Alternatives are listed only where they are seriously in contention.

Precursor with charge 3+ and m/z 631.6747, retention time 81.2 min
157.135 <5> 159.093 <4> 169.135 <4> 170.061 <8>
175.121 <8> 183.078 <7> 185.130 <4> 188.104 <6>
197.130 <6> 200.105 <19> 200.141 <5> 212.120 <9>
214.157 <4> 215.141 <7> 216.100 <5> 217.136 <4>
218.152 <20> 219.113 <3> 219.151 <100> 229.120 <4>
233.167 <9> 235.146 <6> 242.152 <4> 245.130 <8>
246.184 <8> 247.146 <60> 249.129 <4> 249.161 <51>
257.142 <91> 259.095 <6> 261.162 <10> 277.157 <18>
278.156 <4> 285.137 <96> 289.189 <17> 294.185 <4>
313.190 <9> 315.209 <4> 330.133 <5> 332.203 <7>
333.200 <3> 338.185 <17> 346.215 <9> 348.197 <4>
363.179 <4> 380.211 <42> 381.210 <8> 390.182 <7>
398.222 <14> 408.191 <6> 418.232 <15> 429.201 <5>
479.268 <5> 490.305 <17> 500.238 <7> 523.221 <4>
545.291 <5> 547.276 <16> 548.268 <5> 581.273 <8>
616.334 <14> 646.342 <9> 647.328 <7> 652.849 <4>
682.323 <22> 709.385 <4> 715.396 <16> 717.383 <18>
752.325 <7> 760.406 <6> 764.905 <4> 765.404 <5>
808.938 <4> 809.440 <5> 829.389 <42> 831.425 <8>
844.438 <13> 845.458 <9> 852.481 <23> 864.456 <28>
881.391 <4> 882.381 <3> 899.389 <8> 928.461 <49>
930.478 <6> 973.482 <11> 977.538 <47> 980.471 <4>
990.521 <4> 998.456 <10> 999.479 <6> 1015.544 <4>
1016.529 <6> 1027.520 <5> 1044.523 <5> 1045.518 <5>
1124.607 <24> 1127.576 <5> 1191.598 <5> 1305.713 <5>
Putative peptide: YLAQLLDSHPQHPFVK (prob. 0.90)
Molecular formula: C89H133N23O23
Error: +4.1 ppm
Intensity explained: 13%
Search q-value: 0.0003
Species: Bombyx mori
Precursor neutral mass: 1892.002 Da
Assigned peaks: 197.13 [y3^2] | 246.18 [y2] | 249.16 [a2] | 277.16 [b2] | 348.20 [b3] | 418.23 [y7-NH3^2] | 490.31 [y4] | 652.85 [y11^2] | 709.39 [y12^2] | 764.91 [y13-NH3^2] | 765.40 [y13-NH3^2 13C] | 808.94 [y14^2] | 809.44 [y14^2 13C] | 852.48 [y7] | 1191.60 [y10]

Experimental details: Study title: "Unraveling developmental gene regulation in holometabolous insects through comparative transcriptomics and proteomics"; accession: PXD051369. The sample analysed here came from Bombyx mori. Sample details: material: whole animal; time: egg, freshly laid (white); stage: egg. Proteolytic enzyme: trypsin. The spectra come from Orbitrap Exploris 480, and fragmentation was by HCD.